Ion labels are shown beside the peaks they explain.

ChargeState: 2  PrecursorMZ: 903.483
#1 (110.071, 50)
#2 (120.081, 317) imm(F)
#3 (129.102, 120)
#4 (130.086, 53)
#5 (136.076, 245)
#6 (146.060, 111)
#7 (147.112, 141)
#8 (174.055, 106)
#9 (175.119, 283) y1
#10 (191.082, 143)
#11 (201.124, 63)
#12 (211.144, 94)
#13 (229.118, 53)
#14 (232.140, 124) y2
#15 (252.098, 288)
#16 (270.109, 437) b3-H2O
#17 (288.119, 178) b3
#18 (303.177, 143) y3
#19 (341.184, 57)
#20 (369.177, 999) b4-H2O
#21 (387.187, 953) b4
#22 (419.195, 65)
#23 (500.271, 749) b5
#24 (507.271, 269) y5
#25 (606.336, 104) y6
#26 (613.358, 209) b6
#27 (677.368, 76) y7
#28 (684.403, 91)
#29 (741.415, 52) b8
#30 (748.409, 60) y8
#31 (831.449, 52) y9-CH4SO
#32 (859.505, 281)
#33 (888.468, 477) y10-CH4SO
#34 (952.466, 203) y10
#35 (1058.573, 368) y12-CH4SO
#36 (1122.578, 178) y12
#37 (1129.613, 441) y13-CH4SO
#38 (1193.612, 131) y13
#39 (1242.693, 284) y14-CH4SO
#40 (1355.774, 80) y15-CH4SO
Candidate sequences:
1) (ac)-ASSVILAGLGM(ox)AAVGFAGR [99%]
Neutral mass: 1804.951 Da
Order taken from the database: A1-S3, G10-M11, G15-F16

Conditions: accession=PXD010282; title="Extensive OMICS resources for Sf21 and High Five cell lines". Organisms in this study: Spodoptera frugiperda and Trichoplusia ni. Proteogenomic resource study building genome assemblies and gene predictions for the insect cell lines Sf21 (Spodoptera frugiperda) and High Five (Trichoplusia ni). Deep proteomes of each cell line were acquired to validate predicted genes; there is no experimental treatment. Enzyme: trypsin. Multiply charged fragments may be listed at their singly charged m/z, since the data were charge-deconvoluted.